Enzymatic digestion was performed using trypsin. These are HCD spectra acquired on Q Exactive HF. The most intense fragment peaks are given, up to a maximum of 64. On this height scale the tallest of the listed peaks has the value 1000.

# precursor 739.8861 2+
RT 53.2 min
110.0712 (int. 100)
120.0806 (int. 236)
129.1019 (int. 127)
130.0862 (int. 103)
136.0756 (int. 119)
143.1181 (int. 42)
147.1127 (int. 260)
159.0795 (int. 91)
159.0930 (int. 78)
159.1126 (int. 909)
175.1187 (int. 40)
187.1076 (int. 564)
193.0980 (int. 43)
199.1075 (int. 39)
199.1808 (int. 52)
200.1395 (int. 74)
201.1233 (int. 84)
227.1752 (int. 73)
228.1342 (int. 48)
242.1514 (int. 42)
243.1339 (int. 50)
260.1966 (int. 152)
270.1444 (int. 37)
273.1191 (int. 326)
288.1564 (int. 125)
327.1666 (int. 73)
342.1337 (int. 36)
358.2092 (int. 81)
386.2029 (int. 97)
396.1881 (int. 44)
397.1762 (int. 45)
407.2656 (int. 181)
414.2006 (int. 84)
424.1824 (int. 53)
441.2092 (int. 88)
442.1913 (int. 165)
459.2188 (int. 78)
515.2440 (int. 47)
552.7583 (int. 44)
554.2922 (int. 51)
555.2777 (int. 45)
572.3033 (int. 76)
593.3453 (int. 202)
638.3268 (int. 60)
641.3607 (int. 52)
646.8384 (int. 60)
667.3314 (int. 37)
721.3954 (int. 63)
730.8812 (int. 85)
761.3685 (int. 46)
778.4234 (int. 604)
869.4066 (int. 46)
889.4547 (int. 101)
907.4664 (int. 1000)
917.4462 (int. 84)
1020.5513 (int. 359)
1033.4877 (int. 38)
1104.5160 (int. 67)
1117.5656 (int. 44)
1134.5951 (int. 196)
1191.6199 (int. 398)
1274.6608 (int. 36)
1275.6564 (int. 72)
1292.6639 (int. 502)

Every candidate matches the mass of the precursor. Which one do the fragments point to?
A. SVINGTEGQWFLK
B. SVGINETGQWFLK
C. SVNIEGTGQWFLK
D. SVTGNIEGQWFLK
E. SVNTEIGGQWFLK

D

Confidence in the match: high, 99%
Fragment ions: 120.0806 [imm F], 129.1019 [y(1)-H2O], 130.0862 [y(1)-NH3], 147.1127 [y(1)], 159.0930 [imm W], 159.1126 [a(2)], 187.1076 [b(2)], 200.1395 [int NI-CO], 201.1233 [int VT], 228.1342 [int NI], 243.1339 [int IE], 260.1966 [y(2)], 270.1444 [b(3)-H2O], 273.1191 [int TGN], 288.1564 [b(3)], 327.1666 [b(4)-H2O], 386.2029 [int TGNI], 407.2656 [y(3)], 414.2006 [int GNIE], 441.2092 [b(5)-H2O], 442.1913 [b(5)-NH3], 459.2188 [b(5)], 554.2922 [b(6)-H2O], 555.2777 [b(6)-NH3], 572.3033 [b(6)], 593.3453 [y(4)], 638.3268 [y(11)-NH3^2], 646.8384 [y(11)^2], 730.8812 [prec-H2O^2], 778.4234 [y(6)], 869.4066 [b(9)-NH3], 889.4547 [y(7)-H2O], 907.4664 [y(7)], 1020.5513 [y(8)], 1117.5656 [y(9)-NH3], 1134.5951 [y(9)], 1191.6199 [y(10)], 1274.6608 [y(11)-H2O], 1292.6639 [y(11)]